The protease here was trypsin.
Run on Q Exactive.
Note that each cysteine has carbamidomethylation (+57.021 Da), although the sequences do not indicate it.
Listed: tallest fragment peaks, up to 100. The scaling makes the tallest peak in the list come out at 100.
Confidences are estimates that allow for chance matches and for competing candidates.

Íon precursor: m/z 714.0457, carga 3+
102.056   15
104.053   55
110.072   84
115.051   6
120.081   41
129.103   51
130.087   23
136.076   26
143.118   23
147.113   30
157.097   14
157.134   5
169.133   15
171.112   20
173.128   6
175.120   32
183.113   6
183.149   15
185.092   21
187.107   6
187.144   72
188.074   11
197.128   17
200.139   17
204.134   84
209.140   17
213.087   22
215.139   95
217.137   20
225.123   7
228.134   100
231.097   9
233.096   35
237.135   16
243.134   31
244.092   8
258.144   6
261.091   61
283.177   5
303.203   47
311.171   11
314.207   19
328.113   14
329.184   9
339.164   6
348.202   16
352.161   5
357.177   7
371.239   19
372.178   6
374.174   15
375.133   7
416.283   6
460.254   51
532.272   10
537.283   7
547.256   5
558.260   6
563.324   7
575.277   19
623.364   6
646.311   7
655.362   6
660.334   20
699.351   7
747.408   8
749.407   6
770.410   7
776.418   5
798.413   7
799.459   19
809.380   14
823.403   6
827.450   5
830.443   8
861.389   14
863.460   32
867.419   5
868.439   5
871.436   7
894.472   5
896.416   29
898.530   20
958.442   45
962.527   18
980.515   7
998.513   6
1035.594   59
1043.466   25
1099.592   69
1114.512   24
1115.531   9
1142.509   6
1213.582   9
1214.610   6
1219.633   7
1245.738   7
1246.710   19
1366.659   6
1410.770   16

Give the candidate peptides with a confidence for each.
{"GGIMEIETPIHVSNVM[+15.9949]IVGK": 0.98}

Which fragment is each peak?
147.113 [y1], 204.134 [y2], 303.203 [y3], 416.283 [y4], 563.324 [y5], 776.418 [y7], 863.460 [y8], 962.527 [y9], 1099.592 [y10], 655.362 [y12 2+], 1410.770 [y13], 770.410 [y14 2+], 115.051 [b2], 228.134 [b3], 129.103 [y1-H2O], 130.087 [y1-NH3], 187.107 [y2-NH3], 898.530 [y9-CH4SO], 1035.594 [y10-CH4SO], 623.364 [y12-CH4SO 2+], 200.139 [a3], 348.202 [internal PIH], 372.178 [internal EIE], 374.174 [internal IME], 102.056 [imm. E], 104.053 [imm. M], 110.072 [imm. H]

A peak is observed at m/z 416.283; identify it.
m/z 416.283 is due to y4, that is, the last 4 residues (IVGK), charge 1+.

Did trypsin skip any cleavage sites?
Zero.

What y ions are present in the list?
y1, y2, y3, y4, y5, y7, y8, y9, y10, y12, y13 and y14.

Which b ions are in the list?
b2 and b3.